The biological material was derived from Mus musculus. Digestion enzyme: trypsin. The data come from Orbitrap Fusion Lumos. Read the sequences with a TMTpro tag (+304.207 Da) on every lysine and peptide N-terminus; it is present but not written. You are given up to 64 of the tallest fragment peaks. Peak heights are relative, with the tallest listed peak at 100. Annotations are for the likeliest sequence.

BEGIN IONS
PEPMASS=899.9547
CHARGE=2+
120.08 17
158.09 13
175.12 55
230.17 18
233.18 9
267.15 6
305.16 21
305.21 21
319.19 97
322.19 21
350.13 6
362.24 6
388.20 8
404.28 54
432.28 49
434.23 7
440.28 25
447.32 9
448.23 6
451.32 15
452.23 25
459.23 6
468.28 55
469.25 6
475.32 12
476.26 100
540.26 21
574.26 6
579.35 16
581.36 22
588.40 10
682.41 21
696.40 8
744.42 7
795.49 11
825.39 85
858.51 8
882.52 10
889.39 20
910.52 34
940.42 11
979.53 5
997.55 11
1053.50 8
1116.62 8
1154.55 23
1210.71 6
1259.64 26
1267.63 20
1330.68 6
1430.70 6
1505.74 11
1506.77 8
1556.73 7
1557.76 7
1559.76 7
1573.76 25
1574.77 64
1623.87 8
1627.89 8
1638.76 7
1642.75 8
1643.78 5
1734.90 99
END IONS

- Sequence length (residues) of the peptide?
  Residue count: 12.

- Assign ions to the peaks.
  175.12  y1
322.19  y2
540.26  y4
889.39  y7
468.28  b1
581.36  b2
682.41  b3
795.49  b4
910.52  b5
997.55  b6
1259.64  b8
1330.68  b9
158.09  y1-17
305.16  y2-17
476.26  y4-64
825.39  y7-64
940.42  y8-64
1053.50  y9-64
1154.55  y10-64
1267.63  y11-64
440.28  a1
350.13  int DSF
120.08  imm(F)
305.21  tag ion

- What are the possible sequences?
  YLTLDSFDAM(ox)FR
Match confidence: 0.99